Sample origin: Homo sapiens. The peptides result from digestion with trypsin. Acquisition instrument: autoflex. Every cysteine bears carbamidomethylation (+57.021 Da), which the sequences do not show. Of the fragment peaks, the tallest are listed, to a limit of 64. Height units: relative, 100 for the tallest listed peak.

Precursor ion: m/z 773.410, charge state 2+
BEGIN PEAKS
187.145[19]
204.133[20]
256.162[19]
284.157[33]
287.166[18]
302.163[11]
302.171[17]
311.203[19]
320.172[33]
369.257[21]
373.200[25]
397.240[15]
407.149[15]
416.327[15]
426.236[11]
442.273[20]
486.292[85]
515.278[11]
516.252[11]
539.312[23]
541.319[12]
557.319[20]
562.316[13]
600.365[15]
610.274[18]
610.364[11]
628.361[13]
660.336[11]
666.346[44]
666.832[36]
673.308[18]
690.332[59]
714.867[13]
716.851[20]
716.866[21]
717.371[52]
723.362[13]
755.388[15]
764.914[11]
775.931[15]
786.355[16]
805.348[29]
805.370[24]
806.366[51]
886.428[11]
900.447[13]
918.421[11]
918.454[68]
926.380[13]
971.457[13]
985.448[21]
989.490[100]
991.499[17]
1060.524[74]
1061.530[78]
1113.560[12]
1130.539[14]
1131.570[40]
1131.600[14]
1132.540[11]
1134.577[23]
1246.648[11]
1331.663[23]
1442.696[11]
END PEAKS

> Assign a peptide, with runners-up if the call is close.
* LTSLAAALDENKDGK: 99%

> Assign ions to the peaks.
187.145 a2, 204.133 y2, 284.157 b3-H2O, 302.171 b3, 397.240 b4-H2O, 486.292 b5, 539.312 b6-H2O, 557.319 b6, 610.364 b7-H2O, 628.361 b7, 666.346 y13(2+), 673.308 y6-NH3, 690.332 y6, 716.866 y14(2+), 805.370 y7, 900.447 y8-H2O, 918.454 y8, 989.490 y9, 1060.524 y10, 1061.530 y10 iso1, 1113.560 y11-H2O, 1131.570 y11, 1331.663 y13

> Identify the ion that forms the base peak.
The annotation at m/z 989.490 is y9, which stands for the last 9 residues (ALDENKDGK), charge 1+.

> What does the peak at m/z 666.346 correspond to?
The peak at m/z 666.346 is assigned to y13(2+), which represents the last 13 residues (SLAAALDENKDGK), charge 2+.

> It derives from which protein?
Mitochondrial proton/calcium exchanger protein (LETM1, O95202), residues 668 to 682.

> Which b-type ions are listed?
b3, b5, b6 and b7.